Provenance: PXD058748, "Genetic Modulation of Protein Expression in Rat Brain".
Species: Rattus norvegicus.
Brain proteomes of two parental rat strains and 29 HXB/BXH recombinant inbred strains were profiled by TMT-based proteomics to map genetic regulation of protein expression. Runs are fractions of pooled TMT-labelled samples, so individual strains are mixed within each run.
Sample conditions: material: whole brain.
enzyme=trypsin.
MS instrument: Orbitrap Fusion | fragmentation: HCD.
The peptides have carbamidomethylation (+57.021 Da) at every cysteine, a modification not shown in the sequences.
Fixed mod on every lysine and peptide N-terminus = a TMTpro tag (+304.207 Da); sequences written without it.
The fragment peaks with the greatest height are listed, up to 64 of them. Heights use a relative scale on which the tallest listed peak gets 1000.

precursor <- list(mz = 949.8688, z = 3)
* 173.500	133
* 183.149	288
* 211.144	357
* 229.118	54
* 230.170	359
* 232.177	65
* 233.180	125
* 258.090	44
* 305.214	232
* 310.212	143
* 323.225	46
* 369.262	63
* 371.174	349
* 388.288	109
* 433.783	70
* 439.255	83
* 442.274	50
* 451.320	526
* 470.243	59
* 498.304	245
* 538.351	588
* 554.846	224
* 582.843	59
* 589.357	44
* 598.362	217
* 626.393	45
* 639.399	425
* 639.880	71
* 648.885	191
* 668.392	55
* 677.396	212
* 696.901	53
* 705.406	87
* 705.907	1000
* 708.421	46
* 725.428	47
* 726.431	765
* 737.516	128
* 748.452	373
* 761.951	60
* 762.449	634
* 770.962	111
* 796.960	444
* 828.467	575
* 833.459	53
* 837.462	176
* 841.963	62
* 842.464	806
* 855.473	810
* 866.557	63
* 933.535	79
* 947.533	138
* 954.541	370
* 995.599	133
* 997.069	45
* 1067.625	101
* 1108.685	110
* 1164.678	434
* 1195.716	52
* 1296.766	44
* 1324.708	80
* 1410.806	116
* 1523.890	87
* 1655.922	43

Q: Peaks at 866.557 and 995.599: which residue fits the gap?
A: The step is 129.042; glutamate (E) has residue mass 129.043 and matches it.

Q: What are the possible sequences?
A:
1) KEELSTGGLCPLVESTSK, 0.99

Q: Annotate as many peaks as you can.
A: int. PL-28 = 183.149, int. PL = 211.144, int. VE = 229.118, int. CP = 258.090, whole tag = 305.214, int. PLV = 310.212, b1^2 = 369.262, int. LCP = 371.174, b2^2 = 433.783, int. PLVE = 439.255, y1 = 451.320, int. CPLV = 470.243, b3^2 = 498.304, y2 = 538.351, b4^2 = 554.846, y8^2 = 582.843, b5-18^2 = 589.357, b5^2 = 598.362, y3 = 639.399, b6-18^2 = 639.880, b6^2 = 648.885, b7-18^2 = 668.392, b7^2 = 677.396, b8-18^2 = 696.901, b8^2 = 705.907, y4-18 = 708.421, y4 = 726.431, b1 = 737.516, b9^2 = 762.449, b10-18^2 = 833.459, y5-18 = 837.462, b10^2 = 842.464, y5 = 855.473, b2 = 866.557, b12^2 = 947.533, y6 = 954.541, b3 = 995.599, b13^2 = 997.069, y7 = 1067.625, b4 = 1108.685, y8 = 1164.678, b5 = 1195.716, b6 = 1296.766, y9 = 1324.708, b8 = 1410.806, b9 = 1523.890

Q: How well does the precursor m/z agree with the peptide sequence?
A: Theoretical m/z 949.8700; mass error -1.2 ppm.